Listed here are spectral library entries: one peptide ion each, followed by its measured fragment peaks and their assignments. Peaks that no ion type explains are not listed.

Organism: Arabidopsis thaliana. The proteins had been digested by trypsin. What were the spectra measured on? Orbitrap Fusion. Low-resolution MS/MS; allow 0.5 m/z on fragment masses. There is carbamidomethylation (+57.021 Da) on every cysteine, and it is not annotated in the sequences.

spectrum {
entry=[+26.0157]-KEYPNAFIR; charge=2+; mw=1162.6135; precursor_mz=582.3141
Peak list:
productMz:1010.5, rel:27.2, annotation:y8 13C; productMz:1009.5, rel:47.7, annotation:y8; productMz:881.5, rel:45.9, annotation:y7 13C; productMz:880.5, rel:95.7, annotation:y7; productMz:718.5, rel:36.2, annotation:y6 13C
productMz:717.5, rel:100.0, annotation:y6; productMz:620.5, rel:10.0, annotation:y5; productMz:448.2, rel:8.5, annotation:b3 13C; productMz:447.3, rel:27.4, annotation:b3; productMz:430.3, rel:13.0, annotation:b3-NH3
productMz:429.4, rel:11.6, annotation:b3-H2O; productMz:419.3, rel:8.4, annotation:a3; productMz:359.3, rel:9.0, annotation:y6^2; productMz:284.3, rel:38.4, annotation:b2; productMz:267.2, rel:13.4, annotation:b2-NH3
productMz:175.3, rel:28.8, annotation:y1; productMz:155.2, rel:49.1, annotation:b1; productMz:136.3, rel:25.0, annotation:imm(Y); productMz:127.3, rel:26.9, annotation:a1
}
Assignment confidence: 85%